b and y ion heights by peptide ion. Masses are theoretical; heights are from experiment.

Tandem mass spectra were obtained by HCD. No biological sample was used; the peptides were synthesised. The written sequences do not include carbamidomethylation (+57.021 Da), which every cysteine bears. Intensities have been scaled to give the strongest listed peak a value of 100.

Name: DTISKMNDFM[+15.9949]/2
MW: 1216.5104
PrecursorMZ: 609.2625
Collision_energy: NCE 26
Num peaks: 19
166.053 82 y1
217.082 31 b2
313.122 27 y2
330.166 5 b3
417.198 10 b4
428.149 6 y3
453.205 3 b8++
501.225 20 y8++
542.192 6 y4
545.293 4 b5
551.749 1 y9++
673.232 7 y5
676.333 6 b6
790.376 8 b7
801.327 19 y6
888.359 100 y7
905.403 32 b8
1001.443 41 y8
1052.472 23 b9

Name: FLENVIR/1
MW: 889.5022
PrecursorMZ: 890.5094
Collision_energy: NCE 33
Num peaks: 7
175.119 100 y1
261.160 26 b2
288.203 15 y2
390.202 18 b3
501.314 92 y4
504.245 43 b4
603.314 46 b5

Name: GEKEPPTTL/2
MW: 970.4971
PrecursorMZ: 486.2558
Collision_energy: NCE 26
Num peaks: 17
132.102 49 y1
187.071 25 b2
233.150 100 y2
271.134 4 b5++
315.166 14 b3
319.661 9 b6++
334.197 5 y3
370.185 7 b7++
420.709 18 b8++
431.250 17 y4
444.209 39 b4
528.303 53 y5
541.262 17 b5
638.314 9 b6
739.362 77 b7
785.440 42 y7
840.410 54 b8

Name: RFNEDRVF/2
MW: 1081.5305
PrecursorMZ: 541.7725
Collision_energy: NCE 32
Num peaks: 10
166.086 95 y1
265.155 10 y2
409.699 100 b6++
421.256 65 y3
459.233 21 b7++
536.283 37 y4
547.262 38 b4
662.289 61 b5
779.368 18 y6
926.437 34 y7

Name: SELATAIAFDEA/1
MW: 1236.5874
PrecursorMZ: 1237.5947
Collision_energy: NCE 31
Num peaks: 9
217.082 28 b2
330.166 52 b3
401.203 52 b4
481.193 10 y4
502.251 38 b5
573.288 100 b6
665.314 10 y6
686.372 30 b7
757.409 14 b8

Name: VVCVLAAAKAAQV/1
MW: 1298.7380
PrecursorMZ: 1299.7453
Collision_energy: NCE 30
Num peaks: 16
359.175 38 b3
458.243 35 b4
516.314 54 y5
571.327 26 b5
587.351 36 y6
642.364 56 b6
658.388 25 y7
713.401 59 b7
729.425 17 y8
784.439 53 b8
842.509 9 y9
912.534 6 b9
983.571 100 b10
1054.608 65 b11
1182.666 32 b12
1200.677 7 y12

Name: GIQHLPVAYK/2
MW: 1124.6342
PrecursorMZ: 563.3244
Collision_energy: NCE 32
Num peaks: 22
147.113 40 y1
171.113 18 b2
299.171 10 b3
310.176 36 y2
323.687 2 b6++
381.213 25 y3
408.740 2 b8++
414.242 23 y7++
436.230 26 b4
478.272 11 y8++
480.282 4 y4
490.272 2 b9++
534.814 4 y9++
549.314 65 b5
577.334 100 y5
646.367 4 b6
690.419 42 y6
745.436 9 b7
816.473 25 b8
827.477 46 y7
955.536 10 y8
979.536 9 b9

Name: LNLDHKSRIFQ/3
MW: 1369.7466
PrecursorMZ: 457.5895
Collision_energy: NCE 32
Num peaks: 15
147.076 40 y1
228.134 30 b2
294.145 17 y2
389.732 4 y6++
458.262 100 y7++
482.770 9 b8++
515.775 27 y8++
563.330 20 y4
572.317 31 y9++
629.339 78 y10++
650.362 81 y5
778.457 60 y6
915.516 19 y7
964.532 3 b8
1030.543 16 y8

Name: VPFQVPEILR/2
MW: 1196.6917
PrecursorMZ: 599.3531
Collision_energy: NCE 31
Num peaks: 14
175.119 8 y1
197.128 13 b2
314.195 2 y5++
344.197 5 b3
401.287 4 y3
472.255 28 b4
501.293 3 y8++
549.819 51 y9++
571.324 6 b5
627.382 100 y5
726.451 43 y6
854.509 59 y7
1001.578 56 y8
1098.631 7 y9